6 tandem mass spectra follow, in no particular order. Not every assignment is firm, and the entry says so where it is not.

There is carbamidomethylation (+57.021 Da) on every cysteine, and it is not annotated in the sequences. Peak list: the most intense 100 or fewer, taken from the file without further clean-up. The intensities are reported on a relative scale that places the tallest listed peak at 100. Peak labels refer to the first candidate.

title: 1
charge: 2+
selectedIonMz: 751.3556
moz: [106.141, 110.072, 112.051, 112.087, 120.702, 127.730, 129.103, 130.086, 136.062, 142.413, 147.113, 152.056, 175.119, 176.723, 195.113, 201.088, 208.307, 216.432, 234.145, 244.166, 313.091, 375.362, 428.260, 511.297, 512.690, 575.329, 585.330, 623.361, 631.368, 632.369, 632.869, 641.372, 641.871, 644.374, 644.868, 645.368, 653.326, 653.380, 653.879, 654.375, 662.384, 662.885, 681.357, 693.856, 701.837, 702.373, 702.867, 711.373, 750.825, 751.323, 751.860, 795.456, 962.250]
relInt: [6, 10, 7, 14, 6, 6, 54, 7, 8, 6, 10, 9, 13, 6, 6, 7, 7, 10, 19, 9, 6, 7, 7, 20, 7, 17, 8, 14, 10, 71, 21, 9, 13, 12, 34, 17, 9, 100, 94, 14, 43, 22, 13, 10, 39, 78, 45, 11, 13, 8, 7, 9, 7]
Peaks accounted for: no assignments
Possible peptides: unknown

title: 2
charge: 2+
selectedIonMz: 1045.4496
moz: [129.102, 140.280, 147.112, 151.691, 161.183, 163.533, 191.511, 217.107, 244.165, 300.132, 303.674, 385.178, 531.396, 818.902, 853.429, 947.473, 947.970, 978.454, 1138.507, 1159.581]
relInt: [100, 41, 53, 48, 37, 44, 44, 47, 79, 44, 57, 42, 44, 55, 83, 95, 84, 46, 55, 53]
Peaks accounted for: no assignments
Possible peptides: none found

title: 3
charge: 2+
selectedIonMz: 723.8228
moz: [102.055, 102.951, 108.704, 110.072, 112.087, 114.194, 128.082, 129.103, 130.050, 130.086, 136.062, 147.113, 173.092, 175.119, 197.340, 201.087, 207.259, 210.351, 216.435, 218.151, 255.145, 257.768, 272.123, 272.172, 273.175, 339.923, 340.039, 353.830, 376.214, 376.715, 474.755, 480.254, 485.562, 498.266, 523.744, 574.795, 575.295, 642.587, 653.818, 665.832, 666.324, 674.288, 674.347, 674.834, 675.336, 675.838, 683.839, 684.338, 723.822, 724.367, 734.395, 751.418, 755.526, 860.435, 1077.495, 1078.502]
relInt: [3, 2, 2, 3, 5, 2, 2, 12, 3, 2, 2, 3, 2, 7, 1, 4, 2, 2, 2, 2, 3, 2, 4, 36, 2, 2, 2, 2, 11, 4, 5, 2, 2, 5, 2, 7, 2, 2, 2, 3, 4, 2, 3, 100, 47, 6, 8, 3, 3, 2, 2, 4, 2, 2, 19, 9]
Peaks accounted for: no assignments
Possible peptides: no confident match

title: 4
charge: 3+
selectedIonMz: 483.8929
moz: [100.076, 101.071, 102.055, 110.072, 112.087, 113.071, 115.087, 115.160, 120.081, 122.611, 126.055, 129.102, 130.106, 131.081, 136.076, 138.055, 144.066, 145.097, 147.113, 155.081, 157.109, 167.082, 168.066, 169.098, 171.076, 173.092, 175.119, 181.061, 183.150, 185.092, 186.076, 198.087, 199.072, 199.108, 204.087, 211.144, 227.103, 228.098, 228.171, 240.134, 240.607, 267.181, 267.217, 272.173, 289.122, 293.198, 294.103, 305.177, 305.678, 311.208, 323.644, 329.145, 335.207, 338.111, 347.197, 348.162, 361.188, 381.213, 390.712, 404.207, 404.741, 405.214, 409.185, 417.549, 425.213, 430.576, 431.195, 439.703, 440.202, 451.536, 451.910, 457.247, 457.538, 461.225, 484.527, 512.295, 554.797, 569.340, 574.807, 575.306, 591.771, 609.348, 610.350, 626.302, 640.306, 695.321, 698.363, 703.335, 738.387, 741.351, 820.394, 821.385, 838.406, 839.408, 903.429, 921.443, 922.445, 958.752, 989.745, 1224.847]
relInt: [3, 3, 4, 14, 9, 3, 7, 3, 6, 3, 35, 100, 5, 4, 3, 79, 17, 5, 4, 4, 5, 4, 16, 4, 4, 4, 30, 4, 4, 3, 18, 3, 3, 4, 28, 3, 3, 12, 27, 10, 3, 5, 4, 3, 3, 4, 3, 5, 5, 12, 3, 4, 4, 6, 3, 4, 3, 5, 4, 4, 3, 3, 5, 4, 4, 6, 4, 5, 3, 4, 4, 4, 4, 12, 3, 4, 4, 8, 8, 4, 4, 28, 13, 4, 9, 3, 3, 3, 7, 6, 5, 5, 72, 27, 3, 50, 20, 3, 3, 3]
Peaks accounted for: no assignments
Possible peptides: not identified

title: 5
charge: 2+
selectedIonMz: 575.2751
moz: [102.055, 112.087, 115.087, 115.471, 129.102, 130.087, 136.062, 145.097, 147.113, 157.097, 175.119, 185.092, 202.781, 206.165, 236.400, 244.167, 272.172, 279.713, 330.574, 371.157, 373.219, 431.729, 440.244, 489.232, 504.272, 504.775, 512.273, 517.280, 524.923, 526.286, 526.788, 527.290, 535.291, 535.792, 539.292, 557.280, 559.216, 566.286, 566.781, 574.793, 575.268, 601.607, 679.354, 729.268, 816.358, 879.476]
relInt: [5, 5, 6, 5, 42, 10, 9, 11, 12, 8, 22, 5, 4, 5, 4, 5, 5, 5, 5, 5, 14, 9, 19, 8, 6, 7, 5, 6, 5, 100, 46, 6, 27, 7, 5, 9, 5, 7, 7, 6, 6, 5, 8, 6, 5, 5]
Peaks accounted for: no assignments
Possible peptides: not identified

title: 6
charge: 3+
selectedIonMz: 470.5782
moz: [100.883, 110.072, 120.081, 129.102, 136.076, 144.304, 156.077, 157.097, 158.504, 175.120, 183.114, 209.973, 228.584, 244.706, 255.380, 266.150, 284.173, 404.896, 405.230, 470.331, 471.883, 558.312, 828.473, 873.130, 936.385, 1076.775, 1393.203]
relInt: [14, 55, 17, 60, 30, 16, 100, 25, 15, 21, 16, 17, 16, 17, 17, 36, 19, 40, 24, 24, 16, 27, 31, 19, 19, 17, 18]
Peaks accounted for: no assignments
Possible peptides: no reliable match

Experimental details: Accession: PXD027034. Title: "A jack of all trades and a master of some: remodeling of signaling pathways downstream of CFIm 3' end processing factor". Source species: Homo sapiens. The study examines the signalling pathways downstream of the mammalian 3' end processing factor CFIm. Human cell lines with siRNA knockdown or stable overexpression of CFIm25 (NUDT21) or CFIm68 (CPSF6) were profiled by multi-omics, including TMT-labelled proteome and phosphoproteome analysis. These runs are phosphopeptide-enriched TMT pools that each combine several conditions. Spectra were acquired on Q Exactive HF.